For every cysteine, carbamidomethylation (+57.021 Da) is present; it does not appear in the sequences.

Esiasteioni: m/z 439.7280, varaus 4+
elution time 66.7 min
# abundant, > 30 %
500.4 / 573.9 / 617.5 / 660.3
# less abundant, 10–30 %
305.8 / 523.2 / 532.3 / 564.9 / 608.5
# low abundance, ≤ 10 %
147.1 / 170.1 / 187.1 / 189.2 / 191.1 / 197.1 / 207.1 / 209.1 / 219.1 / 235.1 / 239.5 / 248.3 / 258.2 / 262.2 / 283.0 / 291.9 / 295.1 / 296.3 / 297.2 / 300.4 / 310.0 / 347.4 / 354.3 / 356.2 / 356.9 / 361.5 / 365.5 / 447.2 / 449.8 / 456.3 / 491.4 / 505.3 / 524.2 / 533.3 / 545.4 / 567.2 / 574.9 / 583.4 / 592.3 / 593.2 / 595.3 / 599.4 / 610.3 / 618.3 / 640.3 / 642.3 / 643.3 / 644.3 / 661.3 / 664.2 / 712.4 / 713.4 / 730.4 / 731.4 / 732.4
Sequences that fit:
1. AHTNVSFTAPHLM[Oxidation]VSK, probability 99%
Modifications: oxidation on M13 | Chemical formula: C77H122N22O23S | Bonds covered: 7 of 15 | Protein: Lipid/polyisoprenoid-binding YceI-like domain-containing protein (B9G79_03920, A0A1Z3N5P1) | Residues: 28-43 | Taxon: Bdellovibrio bacteriovorus | Observed mass: 1754.883 Da | Order taken from the database: A1-H2, T3-V5, A9-P10, H11-S15
Ion assignments: 147.1 -> y1 | 730.4 -> y6 | 449.8 -> y8^2 | 500.4 -> y9^2 | 573.9 -> y10^2 | 617.5 -> y11^2 | 209.1 -> b2 | 523.2 -> b5 | 610.3 -> b6 | 305.8 -> b6^2 | 564.9 -> y10-H2O^2 | 608.5 -> y11-H2O^2 | 524.2 -> b5 isotope

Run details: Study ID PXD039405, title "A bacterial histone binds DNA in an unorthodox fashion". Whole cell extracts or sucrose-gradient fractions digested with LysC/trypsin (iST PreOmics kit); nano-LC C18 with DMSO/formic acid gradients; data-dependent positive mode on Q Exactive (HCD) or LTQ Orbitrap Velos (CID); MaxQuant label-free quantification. Digest: trypsin. Fragmented by CID. Fragment tolerance: 0.5 m/z.